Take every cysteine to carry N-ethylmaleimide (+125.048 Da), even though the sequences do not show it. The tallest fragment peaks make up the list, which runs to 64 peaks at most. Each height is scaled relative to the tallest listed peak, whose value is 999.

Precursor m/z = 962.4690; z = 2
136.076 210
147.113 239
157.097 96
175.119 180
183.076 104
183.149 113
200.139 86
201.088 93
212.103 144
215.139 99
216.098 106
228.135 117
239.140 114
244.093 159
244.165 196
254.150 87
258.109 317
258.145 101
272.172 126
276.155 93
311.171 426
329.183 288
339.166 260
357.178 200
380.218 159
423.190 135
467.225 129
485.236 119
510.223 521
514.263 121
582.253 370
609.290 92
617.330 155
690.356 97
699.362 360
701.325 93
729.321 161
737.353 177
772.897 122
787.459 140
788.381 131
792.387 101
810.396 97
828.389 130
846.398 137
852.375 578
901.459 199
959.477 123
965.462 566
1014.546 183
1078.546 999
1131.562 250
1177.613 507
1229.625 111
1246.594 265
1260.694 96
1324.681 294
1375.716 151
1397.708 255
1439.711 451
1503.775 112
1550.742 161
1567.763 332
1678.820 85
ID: EAGVQDFVLLDQVSM(ox)EK
Certainty: near certain
Other possibilities: nothing close
PTMs: oxidation on M15; Explained intensity: 70%; Bonds covered: 15 of 16; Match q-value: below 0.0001; From protein: Unconventional myosin ID (Myo31DF, Q23978); Protein positions: 6-22; Taxon: Drosophila melanogaster; Residues the ladder does not order: E1-A2
What each peak is: 1078.546 -> y9 | 852.375 -> y7 | 965.462 -> y8 | 510.223 -> y4 | 1177.613 -> y10 | 1439.711 -> y12 | 582.253 -> b6-H2O | 1567.763 -> y13 | 258.109 -> b3 | 1324.681 -> y11 | 329.183 -> a4 | 339.166 -> b4-H2O | 1397.708 -> b13-NH3 | 147.113 -> y1 | 357.178 -> b4 | 901.459 -> y8-CH4SO | 1014.546 -> y9-CH4SO | 737.353 -> y6 | 729.321 -> b7-H2O | 1550.742 -> y13-NH3 | 244.093 -> internal QD | 1375.716 -> y12-CH4SO | 846.398 -> b8 | 423.190 -> y3 | 788.381 -> y7-CH4SO | 828.389 -> b8-H2O | 467.225 -> b5-H2O | 959.477 -> b9 | 485.236 -> b5 | 228.135 -> internal VQ | 1503.775 -> y13-CH4SO | 216.098 -> internal QD-CO | 183.076 -> b2-H2O | 258.145 -> y2-H2O | 157.097 -> internal GV | 201.088 -> b2 | 276.155 -> y2 | 609.290 -> y5 | 200.139 -> internal VQ-CO

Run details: The sample comes from Drosophila melanogaster. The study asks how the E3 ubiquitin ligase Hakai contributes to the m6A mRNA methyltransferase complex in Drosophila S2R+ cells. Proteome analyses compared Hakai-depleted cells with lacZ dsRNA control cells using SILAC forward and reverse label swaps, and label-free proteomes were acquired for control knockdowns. Sample conditions: strain: S2R+; material: cells; genotype: control knockdown (lacZ dsRNA). enzyme=trypsin. Fragmentation: HCD; instrument: Q Exactive Plus.